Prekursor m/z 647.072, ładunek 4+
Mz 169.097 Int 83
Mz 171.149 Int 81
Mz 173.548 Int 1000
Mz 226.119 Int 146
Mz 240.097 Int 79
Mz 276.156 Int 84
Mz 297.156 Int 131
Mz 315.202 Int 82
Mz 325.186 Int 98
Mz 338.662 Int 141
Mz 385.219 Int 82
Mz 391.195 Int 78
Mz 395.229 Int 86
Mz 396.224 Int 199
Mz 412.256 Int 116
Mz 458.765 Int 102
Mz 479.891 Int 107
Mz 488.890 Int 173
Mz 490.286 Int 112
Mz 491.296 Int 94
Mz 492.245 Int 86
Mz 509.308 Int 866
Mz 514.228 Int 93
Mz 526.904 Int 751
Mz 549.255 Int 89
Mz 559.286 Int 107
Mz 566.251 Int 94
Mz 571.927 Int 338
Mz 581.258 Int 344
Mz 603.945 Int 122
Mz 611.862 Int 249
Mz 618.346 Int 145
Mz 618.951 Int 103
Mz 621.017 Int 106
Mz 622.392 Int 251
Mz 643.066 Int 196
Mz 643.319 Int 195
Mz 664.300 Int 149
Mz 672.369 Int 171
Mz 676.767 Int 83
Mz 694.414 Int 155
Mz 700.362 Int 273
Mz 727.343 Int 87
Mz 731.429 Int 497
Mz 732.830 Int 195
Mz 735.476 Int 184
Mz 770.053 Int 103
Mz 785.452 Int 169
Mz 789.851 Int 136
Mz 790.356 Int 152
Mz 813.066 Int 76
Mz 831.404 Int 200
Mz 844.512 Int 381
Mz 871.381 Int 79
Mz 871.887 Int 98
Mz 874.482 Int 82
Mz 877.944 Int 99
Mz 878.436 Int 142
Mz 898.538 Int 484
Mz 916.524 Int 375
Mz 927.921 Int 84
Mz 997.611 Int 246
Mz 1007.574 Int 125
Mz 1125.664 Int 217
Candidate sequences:
#1 RLDESVMHETEHNYLLQTLEK, 99%
Elemental formula: C111H177N31O38S
Intensity explained: 38%
From protein: DExD/H box helicase 60 (Ddx60, E9PZQ1)
Protein positions: 1195-1215
Taxon: Mus musculus
Order not shown by the fragments: R1-D3, E4-V6, H8-E9, T10-E11, T18-L19, E20-K21
Labelled peaks:
m/z 276.156: y_2
m/z 385.219: b_3
m/z 391.195: internal NYL
m/z 488.890: b_12+++
m/z 490.286: y_4
m/z 526.904: b_13+++
m/z 549.255: b_9++
m/z 581.258: b_14+++
m/z 618.346: y_5
m/z 618.951: b_15+++
m/z 664.300: b_11++
m/z 672.369: a_6
m/z 700.362: b_6
m/z 731.429: y_6
m/z 732.830: b_12++
m/z 789.851: b_13++
m/z 790.356: b_13++ isotope
m/z 831.404: b_7
m/z 844.512: y_7
m/z 871.381: b_14++
m/z 871.887: b_14++ isotope
m/z 877.944: y_14++
m/z 927.921: b_15++
m/z 1007.574: y_8

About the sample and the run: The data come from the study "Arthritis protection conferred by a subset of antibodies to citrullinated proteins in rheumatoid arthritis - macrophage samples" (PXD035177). This sample is of Mus musculus origin. The sample: material: macrophage protein extract; treatment: LPS stimulation overnight; dose: 500 ng/ml LPS; extract: immunoprecipitation with biotinylated monoclonal antibody. Protein cleavage by trypsin. Acquired on Orbitrap Fusion Lumos with HCD.